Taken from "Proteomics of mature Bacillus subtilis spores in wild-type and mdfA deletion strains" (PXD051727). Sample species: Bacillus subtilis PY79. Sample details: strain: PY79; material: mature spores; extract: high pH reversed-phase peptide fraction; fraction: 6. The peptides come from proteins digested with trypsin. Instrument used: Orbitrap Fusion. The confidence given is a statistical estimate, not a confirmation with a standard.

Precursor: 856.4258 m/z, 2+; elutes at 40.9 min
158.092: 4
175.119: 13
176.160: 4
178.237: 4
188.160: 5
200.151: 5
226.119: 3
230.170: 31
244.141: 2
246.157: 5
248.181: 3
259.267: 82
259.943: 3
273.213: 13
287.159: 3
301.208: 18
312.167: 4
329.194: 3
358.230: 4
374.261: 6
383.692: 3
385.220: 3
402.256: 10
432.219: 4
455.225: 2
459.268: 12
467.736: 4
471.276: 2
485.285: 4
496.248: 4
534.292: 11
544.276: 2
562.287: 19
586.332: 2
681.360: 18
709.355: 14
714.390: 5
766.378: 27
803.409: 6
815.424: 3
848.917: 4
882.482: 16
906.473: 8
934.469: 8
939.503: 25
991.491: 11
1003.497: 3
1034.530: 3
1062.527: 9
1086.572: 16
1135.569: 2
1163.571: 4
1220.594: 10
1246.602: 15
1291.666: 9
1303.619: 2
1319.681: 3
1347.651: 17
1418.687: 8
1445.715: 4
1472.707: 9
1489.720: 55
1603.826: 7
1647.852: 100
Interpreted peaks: y1-NH3 (158.092); y1 (175.119); int(GPA) (226.119); cleaved tag (230.170); y2 (246.157); a1 (273.213); b1 (301.208); y3-CH4SO (329.194); a2 (374.261); b2 (402.256); int(PAGATG) (455.225); y5-CH4SO (485.285); a3 (534.292); b3-H2O (544.276); b3 (562.287); y6-CH4SO (586.332); a4 (681.360); b4 (709.355); y8-CH4SO (714.390); b5 (766.378); y10-CH4SO (882.482); a7 (906.473); b7 (934.469); y11-CH4SO (939.503); b8 (991.491); y11 (1003.497); a9 (1034.530); b9 (1062.527); y12-CH4SO (1086.572); b10 (1163.571); b11 (1220.594); y13-CH4SO (1246.602); y14-CH4SO (1347.651)
Possible sequences:
#1 (tmt)-ATC(cam)FGPAGATGVM(ox)AR - high
Molecular formula: C69[13C]4H119N20[15N]O22S2
Mass error: -0.8 ppm
Intensity explained: 49%
Bond coverage: 12 of 14
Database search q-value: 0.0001
Observed mass: 1710.837 Da
Order not shown by the fragments: P6-A7, V12-M13